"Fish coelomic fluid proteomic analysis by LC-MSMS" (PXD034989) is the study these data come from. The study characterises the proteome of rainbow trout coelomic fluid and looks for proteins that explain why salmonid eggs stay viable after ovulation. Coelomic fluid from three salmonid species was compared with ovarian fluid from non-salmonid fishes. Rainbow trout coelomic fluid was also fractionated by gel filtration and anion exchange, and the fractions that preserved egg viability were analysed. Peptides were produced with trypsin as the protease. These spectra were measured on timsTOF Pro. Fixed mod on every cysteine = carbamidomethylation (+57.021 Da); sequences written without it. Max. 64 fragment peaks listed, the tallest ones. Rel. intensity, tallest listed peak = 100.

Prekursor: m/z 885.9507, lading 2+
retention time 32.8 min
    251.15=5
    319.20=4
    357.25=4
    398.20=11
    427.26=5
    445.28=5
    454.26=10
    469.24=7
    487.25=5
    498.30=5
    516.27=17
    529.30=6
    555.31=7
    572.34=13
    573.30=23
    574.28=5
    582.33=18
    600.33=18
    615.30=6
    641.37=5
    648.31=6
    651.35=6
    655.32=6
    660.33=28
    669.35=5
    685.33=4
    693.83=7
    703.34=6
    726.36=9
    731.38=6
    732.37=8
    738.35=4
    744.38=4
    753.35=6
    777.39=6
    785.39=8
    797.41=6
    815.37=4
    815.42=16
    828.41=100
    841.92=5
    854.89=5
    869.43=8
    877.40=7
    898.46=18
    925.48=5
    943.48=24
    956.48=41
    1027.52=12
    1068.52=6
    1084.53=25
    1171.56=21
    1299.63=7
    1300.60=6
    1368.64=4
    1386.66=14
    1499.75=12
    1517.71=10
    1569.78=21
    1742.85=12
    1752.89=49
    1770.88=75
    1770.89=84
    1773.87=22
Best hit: LSALSGASGAGAPASGPGSAGK
P(correct): 0.99
Matched intensity: 59% | Bond coverage: 13 of 21 | Measured neutral mass: 1769.887 Da
Fragment ions: 454.26 b5-H2O; 516.27 y6; 529.30 b6; 572.34 a7; 573.30 y7; 582.33 b7-H2O; 600.33 b7; 660.33 y8; 669.35 b8-H2O; 685.33 y18-NH3^2+; 693.83 y18^2+; 731.38 y9; 744.38 b9; 777.39 y20-NH3^2+; 797.41 b10-H2O; 815.42 b10; 828.41 y10; 925.48 b12-H2O; 943.48 b12; 956.48 y12; 1027.52 y13; 1084.53 y14; 1171.56 y15; 1299.63 y17; 1368.64 y18-H2O; 1386.66 y18; 1499.75 y19; 1770.89 precursor